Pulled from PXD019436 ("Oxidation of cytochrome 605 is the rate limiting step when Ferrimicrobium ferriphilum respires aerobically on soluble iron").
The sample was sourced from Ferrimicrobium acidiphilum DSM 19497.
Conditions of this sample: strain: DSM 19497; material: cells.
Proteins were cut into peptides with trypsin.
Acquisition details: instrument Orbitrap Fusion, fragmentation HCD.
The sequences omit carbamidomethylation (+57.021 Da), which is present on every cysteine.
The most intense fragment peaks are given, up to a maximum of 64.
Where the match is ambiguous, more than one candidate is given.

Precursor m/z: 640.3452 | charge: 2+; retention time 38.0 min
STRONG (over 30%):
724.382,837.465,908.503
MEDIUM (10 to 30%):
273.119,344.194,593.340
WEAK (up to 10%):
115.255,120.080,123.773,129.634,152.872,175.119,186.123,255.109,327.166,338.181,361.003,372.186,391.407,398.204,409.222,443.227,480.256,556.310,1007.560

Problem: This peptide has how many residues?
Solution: The peptide has 12 residues.

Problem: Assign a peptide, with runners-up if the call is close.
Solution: ASNVALMIAAYR
Assignment confidence: 0.99

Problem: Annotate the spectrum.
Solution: y8 (908.503), y7 (837.465), y6 (724.382), y5 (593.340), b3 (273.119), a4 (344.194), y4 (480.256), b4 (372.186), y9 (1007.560), y3 (409.222), b5 (443.227), b3-H2O (255.109), b6 (556.310), y1 (175.119), y2 (338.181)

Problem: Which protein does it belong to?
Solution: 4-hydroxy-3-methylbut-2-en-1-yl diphosphate synthase (flavodoxin) (ispG, A0A0D8FYI6), residues 184 to 195.